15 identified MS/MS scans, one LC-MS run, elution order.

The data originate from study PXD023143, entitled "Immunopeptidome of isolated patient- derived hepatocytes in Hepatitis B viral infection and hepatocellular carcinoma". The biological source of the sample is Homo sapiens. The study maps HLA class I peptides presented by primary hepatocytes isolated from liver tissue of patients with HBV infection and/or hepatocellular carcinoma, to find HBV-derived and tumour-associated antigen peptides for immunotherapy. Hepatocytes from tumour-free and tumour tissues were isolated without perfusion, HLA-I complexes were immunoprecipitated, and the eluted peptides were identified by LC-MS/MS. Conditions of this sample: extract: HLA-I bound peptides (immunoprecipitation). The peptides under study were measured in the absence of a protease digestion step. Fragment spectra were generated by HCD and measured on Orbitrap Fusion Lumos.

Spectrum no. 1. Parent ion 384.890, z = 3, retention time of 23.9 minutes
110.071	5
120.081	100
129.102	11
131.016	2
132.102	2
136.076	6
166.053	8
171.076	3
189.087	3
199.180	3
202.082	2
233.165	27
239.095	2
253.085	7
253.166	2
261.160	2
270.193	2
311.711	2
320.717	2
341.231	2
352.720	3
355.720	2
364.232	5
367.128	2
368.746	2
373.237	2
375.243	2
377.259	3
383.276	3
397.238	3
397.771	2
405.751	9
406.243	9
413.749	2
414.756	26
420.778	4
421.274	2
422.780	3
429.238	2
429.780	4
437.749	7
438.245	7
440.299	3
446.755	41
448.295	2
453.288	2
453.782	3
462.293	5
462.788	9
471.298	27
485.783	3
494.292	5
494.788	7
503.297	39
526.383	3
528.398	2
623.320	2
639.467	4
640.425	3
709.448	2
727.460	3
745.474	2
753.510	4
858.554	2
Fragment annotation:
166.053	y1 +M[Oxidation]
253.085	y2 +S
367.128	y3 +N
623.320	y5 +KK
446.755	y7++ +LR
503.297	y8++ +I
261.160	b2 +FI
189.087	y2-CH4SO
414.756	y7-CH4SO++
437.749	y7-H2O++
438.245	y7-NH3++
471.298	y8-CH4SO++
494.292	y8-H2O++
494.788	y8-NH3++
640.425	b5-H2O
320.717	b5-H2O++
233.165	a2
202.082	int(NS)
270.193	int(LR)
383.276	int(ILR)
526.383	int(LRKK)
120.081	immonium F
Call: FILRKKNSM[Oxidation]
Est. probability: 99%
Order not fixed by the main ion series: L3-R4

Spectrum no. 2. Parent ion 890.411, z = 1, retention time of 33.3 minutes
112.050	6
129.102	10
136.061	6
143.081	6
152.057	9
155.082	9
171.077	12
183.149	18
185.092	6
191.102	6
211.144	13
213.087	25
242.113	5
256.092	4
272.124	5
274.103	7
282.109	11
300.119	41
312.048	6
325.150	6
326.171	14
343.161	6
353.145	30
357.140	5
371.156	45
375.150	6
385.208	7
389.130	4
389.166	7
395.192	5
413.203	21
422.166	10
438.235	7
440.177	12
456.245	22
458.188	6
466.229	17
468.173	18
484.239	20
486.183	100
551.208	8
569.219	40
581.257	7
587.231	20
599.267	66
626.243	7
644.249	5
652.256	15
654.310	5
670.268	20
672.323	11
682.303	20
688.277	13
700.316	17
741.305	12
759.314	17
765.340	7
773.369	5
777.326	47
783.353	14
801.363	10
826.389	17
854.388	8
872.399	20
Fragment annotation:
191.102	y2 +TA
777.326	y8
211.144	b2 +IP
326.171	b3 +D
413.203	b4 +S
484.239	b5 +A
599.267	b6 +D
700.316	b7 +T
801.363	b8 +T
389.166	y4-H2O
759.314	y8-H2O
395.192	b4-H2O
466.229	b5-H2O
581.257	b6-H2O
682.303	b7-H2O
783.353	b8-H2O
183.149	a2
385.208	a4
456.245	a5
672.323	a7
773.369	a8
872.399	p-H2O
256.092	int(DSA-H2O)
274.103	int(DSA)
282.109	int(PDS-H2O)
300.119	int(PDS)
371.156	int(PDSA)
375.150	int(SADT)
389.130	int(DSAD)
486.183	int(PDSAD)
587.231	int(PDSADT)
Call: IPDSADTTA
Est. probability: 99%
Order not fixed by the main ion series: none

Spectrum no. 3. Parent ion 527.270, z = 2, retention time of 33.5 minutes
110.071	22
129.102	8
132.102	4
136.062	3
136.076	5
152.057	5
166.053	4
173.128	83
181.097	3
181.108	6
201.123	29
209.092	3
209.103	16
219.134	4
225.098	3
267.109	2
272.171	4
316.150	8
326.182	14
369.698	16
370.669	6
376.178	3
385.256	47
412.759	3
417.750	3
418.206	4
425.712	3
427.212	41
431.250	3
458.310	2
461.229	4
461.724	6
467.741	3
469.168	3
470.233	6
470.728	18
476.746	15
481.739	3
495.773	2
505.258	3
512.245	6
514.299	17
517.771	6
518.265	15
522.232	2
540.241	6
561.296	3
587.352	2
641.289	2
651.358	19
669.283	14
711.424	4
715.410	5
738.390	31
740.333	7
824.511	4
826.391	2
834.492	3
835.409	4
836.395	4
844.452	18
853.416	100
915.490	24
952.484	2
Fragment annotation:
132.102	y1 +L
385.256	y3 +PR
514.299	y4 +E
651.358	y5 +H
326.182	y5++
738.390	y6 +S
369.698	y6++
853.416	y7 +D
427.212	y7++
952.484	y8 +V
476.746	y8++
201.123	b2 +TV
316.150	b3 +D
540.241	b5 +SH
669.283	b6 +E
461.724	b8++ +PR
835.409	y7-H2O
836.395	y7-NH3
418.206	y7-H2O++
467.741	y8-H2O++
522.232	b5-H2O
173.128	a2
512.245	a5
641.289	a6
518.265	p-H2O++
225.098	int(SH)
267.109	int(HE)
469.168	int(DSHE)
110.071	immonium H
Call: TVDSHEPRL
Est. probability: 99%
Order not fixed by the main ion series: P7-R8
Apparently also in the isolation window: HAEQERVAL/2 at m/z 526.78, with b2 209.103, y4 458.310, y5 587.352, y6 715.410, y7 844.452, y8 915.490

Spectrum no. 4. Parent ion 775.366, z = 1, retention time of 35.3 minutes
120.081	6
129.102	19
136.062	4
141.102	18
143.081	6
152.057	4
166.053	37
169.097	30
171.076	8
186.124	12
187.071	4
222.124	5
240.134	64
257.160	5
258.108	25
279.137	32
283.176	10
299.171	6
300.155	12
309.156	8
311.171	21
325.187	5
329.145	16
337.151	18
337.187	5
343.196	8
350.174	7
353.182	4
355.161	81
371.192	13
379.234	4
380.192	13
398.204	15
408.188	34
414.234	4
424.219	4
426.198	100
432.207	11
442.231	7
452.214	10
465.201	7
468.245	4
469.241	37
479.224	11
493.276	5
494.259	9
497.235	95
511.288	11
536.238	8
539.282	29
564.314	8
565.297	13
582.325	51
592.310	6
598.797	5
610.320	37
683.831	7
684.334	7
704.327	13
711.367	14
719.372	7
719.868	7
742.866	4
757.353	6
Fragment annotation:
166.053	y1 +M[Oxidation]
279.137	y2 +I
350.174	y3 +A
465.201	y4 +D
536.238	y5 +A
704.327	y7 +PA
169.097	b2 +AP
240.134	b3 +A
311.171	b4 +A
426.198	b5 +D
497.235	b6 +A
610.320	b7 +I
408.188	b5-H2O
479.224	b6-H2O
592.310	b7-H2O
141.102	a2
283.176	a4
398.204	a5
469.241	a6
582.325	a7
711.367	p-CH4SO
757.353	p-H2O
143.081	int(AA)
187.071	int(AD)
258.108	int(AAD)
300.155	int(DAI)
329.145	int(AADA)
355.161	int(PAAD)
371.192	int(ADAI)
539.282	int(PAADAI)
Call: APAADAIM[Oxidation]
Est. probability: 99%
Order not fixed by the main ion series: none

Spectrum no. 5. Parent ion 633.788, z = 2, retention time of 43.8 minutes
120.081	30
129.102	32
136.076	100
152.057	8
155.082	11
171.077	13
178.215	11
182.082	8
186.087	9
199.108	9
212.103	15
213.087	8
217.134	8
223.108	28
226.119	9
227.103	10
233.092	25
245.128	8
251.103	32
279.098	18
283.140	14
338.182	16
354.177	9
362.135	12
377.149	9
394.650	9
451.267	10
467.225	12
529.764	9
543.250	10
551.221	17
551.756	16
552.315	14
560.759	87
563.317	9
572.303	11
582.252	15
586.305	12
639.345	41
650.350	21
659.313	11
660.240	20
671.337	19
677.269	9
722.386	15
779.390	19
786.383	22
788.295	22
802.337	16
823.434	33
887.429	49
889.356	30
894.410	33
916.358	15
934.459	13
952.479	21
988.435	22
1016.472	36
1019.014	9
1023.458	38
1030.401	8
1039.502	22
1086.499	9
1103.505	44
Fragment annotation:
182.082	y1 +Y
338.182	y2 +R
451.267	y3 +L
552.315	y4 +T
639.345	y5 +S
786.383	y6 +M[Oxidation]
887.429	y7 +T
1016.472	y8 +E
1103.505	y9 +S
251.103	b2 +YS
543.250	b9++
722.386	y6-CH4SO
823.434	y7-CH4SO
952.479	y8-CH4SO
1039.502	y9-CH4SO
233.092	b2-H2O
362.135	b3-H2O
223.108	a2
136.076	immonium Y
Call: YSETM[Oxidation]STLRY
Est. probability: 99%
Order not fixed by the main ion series: none

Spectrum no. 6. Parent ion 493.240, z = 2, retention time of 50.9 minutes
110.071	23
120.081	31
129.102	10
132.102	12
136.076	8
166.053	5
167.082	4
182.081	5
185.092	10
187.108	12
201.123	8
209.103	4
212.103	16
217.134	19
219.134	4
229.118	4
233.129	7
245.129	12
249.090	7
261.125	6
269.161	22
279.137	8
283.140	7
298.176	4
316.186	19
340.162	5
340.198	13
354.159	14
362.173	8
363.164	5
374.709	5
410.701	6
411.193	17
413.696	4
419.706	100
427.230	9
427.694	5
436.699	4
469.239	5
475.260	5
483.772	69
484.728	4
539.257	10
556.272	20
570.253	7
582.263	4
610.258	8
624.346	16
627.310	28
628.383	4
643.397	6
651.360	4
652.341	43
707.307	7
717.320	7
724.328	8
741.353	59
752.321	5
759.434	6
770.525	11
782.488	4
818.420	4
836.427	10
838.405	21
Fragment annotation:
132.102	y1 +L
269.161	y2 +H
340.198	y3 +A
469.239	y4 +E
556.272	y5 +S
627.310	y6 +A
741.353	y7 +N
838.405	y8 +P
419.706	y8++
245.129	b2 +FP
717.320	b7
427.694	b8++ +H
724.328	y7-NH3
362.173	y7-H2O++
410.701	y8-H2O++
411.193	y8-NH3++
217.134	a2
484.728	p-NH3++
209.103	int(AH)
212.103	int(PN)
283.140	int(PNA)
570.253	int(PNASEA)
110.071	immonium H
120.081	immonium F
Call: FPNASEAHL
Est. probability: 99%
Order not fixed by the main ion series: none

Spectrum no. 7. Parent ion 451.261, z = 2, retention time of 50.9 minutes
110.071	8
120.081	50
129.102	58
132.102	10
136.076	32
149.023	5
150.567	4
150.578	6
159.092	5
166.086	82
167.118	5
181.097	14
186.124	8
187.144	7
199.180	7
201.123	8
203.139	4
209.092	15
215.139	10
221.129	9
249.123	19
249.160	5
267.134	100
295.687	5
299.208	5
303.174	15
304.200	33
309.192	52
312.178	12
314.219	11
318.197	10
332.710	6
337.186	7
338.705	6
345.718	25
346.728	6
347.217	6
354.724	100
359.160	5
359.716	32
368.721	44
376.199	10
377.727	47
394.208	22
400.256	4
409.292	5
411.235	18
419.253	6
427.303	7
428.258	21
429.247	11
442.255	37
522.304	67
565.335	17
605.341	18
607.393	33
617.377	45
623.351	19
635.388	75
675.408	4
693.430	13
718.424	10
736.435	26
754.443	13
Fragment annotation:
166.086	y1 +F
267.134	y2 +T
565.335	y5 +GKI
693.430	y6 +K
347.217	y6++
209.092	b2 +[Gln->pyro-Glu]-QP
337.186	b3 +K
394.208	b4 +G
522.304	b5 +K
635.388	b6 +I
318.197	b6++
736.435	b7 +T
368.721	b7++
249.123	y2-H2O
338.705	y6-NH3++
376.199	b4-H2O
617.377	b6-H2O
718.424	b7-H2O
359.716	b7-H2O++
181.097	a2
309.192	a3
607.393	a6
442.255	p-H2O++
186.124	int(KG)
187.144	int(IT-CO)
215.139	int(IT)
299.208	int(GKI)
314.219	int(KGK)
400.256	int(GKIT)
427.303	int(KGKI)
120.081	immonium F
Call: [Gln->pyro-Glu]-QPKGKITF
Est. probability: 99%
Order not fixed by the main ion series: Q1-P2

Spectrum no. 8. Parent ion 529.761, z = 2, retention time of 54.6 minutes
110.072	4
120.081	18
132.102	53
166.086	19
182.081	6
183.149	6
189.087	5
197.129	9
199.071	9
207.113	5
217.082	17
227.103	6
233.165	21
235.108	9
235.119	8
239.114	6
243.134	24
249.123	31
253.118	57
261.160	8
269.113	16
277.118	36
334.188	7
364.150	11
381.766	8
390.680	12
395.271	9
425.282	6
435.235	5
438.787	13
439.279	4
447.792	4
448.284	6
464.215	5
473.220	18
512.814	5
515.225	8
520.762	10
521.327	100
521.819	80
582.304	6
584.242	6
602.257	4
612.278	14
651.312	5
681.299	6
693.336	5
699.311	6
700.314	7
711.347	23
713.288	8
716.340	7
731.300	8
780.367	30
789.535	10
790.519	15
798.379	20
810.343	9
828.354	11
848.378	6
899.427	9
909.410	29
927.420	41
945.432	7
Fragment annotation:
132.102	y1 +L
197.129	b2 +VP
334.188	b3 +H
435.235	b4 +T
582.304	b5 +F
711.347	b6 +E
798.379	b7 +S
927.420	b8 +E
464.215	b8++
243.134	y2-H2O
693.336	b6-H2O
780.367	b7-H2O
909.410	b8-H2O
899.427	a8
520.762	p-H2O++
364.150	int(FES)
515.225	int(HTFE)
612.278	int(PHTFE)
699.311	int(PHTFES)
110.072	immonium H
120.081	immonium F
Call: VPHTFESEL
Est. probability: 99%
Order not fixed by the main ion series: V1-P2

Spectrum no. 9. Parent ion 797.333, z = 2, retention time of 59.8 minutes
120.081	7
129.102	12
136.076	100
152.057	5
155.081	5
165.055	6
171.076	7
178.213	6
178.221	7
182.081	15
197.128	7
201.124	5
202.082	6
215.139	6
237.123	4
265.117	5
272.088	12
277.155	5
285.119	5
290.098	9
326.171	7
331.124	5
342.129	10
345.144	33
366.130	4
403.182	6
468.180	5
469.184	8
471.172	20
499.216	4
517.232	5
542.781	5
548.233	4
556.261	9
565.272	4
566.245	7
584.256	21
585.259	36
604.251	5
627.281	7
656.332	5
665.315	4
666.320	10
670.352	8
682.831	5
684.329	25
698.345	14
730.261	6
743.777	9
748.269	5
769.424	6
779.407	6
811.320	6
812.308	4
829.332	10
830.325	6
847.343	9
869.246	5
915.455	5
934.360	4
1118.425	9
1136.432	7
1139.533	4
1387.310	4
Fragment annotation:
182.081	y1 +Y
345.144	y2 +Y
202.082	b2 +NS
331.124	b3 +E
748.269	b7
847.343	b8 +V
1136.432	b11 +SDS
730.261	b7-H2O
829.332	b8-H2O
1118.425	b11-H2O
272.088	int(SDS-H2O)
290.098	int(SDS)
403.182	int(SDSL)
136.076	immonium Y
Call: NSEDSQSVSDSLYY
Est. probability: 99%
Order not fixed by the main ion series: N1-S2, D4-S7, S9-S11

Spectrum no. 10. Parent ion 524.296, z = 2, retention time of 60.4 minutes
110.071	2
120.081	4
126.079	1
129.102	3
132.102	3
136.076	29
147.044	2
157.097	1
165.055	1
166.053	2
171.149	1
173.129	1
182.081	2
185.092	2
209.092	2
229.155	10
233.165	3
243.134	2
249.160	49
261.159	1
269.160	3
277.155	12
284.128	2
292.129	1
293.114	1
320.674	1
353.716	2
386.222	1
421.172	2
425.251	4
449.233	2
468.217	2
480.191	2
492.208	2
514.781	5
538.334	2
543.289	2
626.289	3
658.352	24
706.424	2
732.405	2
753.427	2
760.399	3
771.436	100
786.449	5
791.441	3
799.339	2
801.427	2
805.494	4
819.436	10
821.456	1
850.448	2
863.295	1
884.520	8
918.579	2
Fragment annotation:
132.102	y1 +L
229.155	y2 +P
658.352	y6
771.436	y7 +L
386.222	y7++
884.520	y8 +I
277.155	b2 +YI
732.405	b6
819.436	b7 +S
320.674	y6-H2O++
753.427	y7-H2O
801.427	b7-H2O
249.160	a2
791.441	a7
157.097	int(SP-CO)
185.092	int(SP)
136.076	immonium Y
Call: YILGRESPL
Est. probability: 99%
Order not fixed by the main ion series: G4-E6

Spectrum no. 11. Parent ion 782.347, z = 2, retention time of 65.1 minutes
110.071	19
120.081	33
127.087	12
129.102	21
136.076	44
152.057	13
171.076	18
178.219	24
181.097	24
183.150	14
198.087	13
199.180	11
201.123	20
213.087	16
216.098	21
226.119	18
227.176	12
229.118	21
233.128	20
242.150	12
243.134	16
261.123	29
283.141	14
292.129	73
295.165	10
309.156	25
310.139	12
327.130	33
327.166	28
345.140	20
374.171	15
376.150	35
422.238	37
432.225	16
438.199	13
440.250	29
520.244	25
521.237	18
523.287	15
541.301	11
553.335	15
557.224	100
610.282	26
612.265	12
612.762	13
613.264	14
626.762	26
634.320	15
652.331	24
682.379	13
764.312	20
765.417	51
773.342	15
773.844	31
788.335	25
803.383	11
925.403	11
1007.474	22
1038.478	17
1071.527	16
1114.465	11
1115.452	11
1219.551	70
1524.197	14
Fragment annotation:
295.165	y2 +LY
432.225	y3 +H
803.383	y6 +SHF
1007.474	y8 +GF
1219.551	y10 +PD
610.282	y10++
216.098	b2 +QS
345.140	b3 +E
557.224	b5 +PD
198.087	b2-H2O
327.130	b3-H2O
1114.465	b10-H2O
1115.452	b10-NH3
626.762	b11-NH3++
773.342	p-H2O++
292.129	int(GFS)
110.071	immonium H
120.081	immonium F
136.076	immonium Y
Call: QSEPDGFSHFHLY
Est. probability: 99%
Order not fixed by the main ion series: Q1-S2, P4-D5, G6-F7, S8-F10, L12-Y13

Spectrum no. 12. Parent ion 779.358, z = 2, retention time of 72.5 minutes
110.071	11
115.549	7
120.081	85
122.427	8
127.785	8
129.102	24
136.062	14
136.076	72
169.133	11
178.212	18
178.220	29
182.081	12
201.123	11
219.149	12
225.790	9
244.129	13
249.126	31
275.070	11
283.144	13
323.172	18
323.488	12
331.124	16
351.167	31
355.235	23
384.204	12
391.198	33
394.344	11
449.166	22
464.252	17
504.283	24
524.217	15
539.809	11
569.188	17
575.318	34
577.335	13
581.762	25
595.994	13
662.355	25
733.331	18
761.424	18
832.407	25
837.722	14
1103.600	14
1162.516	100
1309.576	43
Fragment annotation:
249.126	y2 +VM
384.204	b3 +FVH
733.331	b6 +YGE
832.407	b7 +V
1162.516	b10 +TND
581.762	b10++
1309.576	b11 +F
219.149	a2
201.123	int(VT)
331.124	int(TND)
110.071	immonium H
120.081	immonium F
136.076	immonium Y
Call: FVHYGEVTNDFVM
Est. probability: 90%
Order not fixed by the main ion series: F1-H3, Y4-E6, T8-D10, V12-M13

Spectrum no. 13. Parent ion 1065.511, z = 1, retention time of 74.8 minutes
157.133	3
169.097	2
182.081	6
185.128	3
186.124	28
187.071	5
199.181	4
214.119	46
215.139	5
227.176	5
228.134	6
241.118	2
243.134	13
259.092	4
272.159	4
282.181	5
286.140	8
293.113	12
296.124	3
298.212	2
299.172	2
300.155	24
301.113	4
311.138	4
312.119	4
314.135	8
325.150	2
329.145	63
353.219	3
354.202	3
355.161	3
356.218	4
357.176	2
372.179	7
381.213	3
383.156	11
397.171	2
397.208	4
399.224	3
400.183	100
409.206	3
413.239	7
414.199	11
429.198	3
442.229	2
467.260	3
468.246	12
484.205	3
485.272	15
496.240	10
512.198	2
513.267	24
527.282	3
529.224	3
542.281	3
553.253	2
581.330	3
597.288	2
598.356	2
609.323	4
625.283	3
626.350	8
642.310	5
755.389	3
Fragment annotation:
182.081	y1 +Y
553.253	y4 +LEE
214.119	b2 +NV
329.145	b3 +D
400.183	b4 +A
513.267	b5 +I
626.350	b6 +L
755.389	b7 +E
293.113	y2-H2O
383.156	b4-NH3
496.240	b5-NH3
609.323	b6-NH3
186.124	a2
485.272	a5
598.356	a6
157.133	int(AI-CO)
185.128	int(AI)
187.071	int(DA)
199.181	int(IL-CO)
215.139	int(LE-CO)
227.176	int(IL)
243.134	int(LE)
259.092	int(EE)
286.140	int(VDA)
298.212	int(AIL)
300.155	int(DAI)
356.218	int(ILE)
372.179	int(LEE)
399.224	int(VDAI)
413.239	int(DAIL)
Call: NVDAILEEY
Est. probability: 99%
Order not fixed by the main ion series: N1-V2

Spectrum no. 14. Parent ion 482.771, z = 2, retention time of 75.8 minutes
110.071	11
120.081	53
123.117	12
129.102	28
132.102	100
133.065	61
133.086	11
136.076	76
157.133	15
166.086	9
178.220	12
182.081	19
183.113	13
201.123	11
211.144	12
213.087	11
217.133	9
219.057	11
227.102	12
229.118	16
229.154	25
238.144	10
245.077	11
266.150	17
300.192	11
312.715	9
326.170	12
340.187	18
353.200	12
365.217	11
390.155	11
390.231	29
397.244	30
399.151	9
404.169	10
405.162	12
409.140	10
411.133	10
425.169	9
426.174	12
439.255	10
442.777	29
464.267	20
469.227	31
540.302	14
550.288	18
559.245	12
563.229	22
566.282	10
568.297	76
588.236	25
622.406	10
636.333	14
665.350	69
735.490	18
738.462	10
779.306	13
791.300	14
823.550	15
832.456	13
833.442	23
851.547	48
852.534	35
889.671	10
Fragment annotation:
132.102	y1 +L
229.154	y2 +P
300.192	y3 +A
397.244	y4 +P
211.144	b2 +LP
326.170	b3 +D
439.255	b4 +L
568.297	b5 +E
665.350	b6 +P
833.442	b8 +AP
550.288	b5-H2O
540.302	a5
266.150	int(PAP)
340.187	int(LEP)
Call: LPDLEPAPL
Est. probability: 95%
Order not fixed by the main ion series: L1-P2

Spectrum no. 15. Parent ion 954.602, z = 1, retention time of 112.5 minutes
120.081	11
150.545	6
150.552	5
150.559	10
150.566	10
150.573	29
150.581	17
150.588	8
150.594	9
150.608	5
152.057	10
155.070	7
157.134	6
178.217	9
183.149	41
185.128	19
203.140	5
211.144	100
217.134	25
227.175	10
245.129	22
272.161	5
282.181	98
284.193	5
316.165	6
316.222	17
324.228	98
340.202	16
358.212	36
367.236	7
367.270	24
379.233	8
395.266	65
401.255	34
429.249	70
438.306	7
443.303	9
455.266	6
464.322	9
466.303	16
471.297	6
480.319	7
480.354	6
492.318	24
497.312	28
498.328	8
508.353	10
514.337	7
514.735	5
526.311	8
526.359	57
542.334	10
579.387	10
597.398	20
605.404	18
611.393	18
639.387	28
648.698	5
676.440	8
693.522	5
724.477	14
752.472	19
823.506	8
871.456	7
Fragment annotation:
203.140	y2 +AL
316.222	y3 +L
526.359	y5 +PL
597.398	y6 +A
245.129	b2 +FP
358.212	b3 +L
429.249	b4 +A
639.387	b6 +PL
752.472	b7 +L
823.506	b8 +A
185.128	y2-H2O
217.134	a2
401.255	a4
611.393	a6
724.477	a7
282.181	int(PLA)
324.228	int(PLL)
379.233	int(PLAP)
395.266	int(LAPL)
492.318	int(PLAPL)
605.404	int(PLAPLL)
120.081	immonium F
Call: FPLAPLLAL
Est. probability: 99%
Order not fixed by the main ion series: F1-P2, P5-L6